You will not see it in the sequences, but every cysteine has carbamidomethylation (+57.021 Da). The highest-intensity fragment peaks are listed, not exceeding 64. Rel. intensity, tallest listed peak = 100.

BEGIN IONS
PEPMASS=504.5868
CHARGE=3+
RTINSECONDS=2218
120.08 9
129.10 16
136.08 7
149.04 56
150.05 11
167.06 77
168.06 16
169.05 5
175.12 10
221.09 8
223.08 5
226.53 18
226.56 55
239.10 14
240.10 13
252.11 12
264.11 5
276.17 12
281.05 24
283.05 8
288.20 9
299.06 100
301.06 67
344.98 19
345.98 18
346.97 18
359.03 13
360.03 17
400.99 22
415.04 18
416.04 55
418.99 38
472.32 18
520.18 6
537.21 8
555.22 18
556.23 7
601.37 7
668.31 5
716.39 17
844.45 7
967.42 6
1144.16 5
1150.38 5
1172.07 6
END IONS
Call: NHSDTLQDEALLR
Estimated probability: 0.90
Modified residues: none | Precursor error: +0.7 ppm | Cleavages seen: 9 of 12 | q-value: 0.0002 | From protein: Cullin-1 (FOMPIDRAFT_1024606, S8E0W2) | Residues: 95-107 | Measured neutral mass: 1510.739 Da
Matched peaks: 175.12 is y1+ | 252.11 is b2+ | 288.20 is y2+ | 472.32 is y4+ | 537.21 is b5-H2O+ | 555.22 is b5+ | 556.23 is b10++ | 601.37 is y5+ | 668.31 is b6+ | 716.39 is y6+ | 844.45 is y7+

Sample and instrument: The sample was sourced from Fomitopsis pinicola. Protease used: trypsin. Instrument: Orbitrap Exploris 480.